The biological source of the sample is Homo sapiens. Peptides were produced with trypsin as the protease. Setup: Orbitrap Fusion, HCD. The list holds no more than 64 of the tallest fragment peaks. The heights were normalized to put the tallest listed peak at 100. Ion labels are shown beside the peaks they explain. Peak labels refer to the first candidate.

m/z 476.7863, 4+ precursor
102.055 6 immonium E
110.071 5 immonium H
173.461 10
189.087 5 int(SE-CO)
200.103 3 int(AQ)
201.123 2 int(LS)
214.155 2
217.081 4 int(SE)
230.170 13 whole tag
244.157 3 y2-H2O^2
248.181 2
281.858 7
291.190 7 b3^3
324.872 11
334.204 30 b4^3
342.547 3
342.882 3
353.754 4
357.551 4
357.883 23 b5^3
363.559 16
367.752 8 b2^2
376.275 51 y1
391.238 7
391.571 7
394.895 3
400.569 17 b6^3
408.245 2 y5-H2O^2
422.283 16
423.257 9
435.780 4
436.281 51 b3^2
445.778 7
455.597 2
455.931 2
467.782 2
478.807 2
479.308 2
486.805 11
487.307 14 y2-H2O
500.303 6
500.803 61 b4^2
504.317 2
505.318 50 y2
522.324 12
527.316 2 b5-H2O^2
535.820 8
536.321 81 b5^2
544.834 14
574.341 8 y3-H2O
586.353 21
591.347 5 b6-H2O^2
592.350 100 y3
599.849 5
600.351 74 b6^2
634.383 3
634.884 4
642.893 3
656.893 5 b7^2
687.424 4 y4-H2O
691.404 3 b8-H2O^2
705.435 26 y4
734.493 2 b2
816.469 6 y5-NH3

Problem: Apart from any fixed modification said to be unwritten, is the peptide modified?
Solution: Yes. On the peptide: a TMT 6/10/11-plex tag on the N-terminus, a TMT 6/10/11-plex tag on K1 and a TMT 6/10/11-plex tag on K10.

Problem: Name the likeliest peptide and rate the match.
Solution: (+229.16)-K(+229.16)FHEAQLSEK(+229.16) - near certain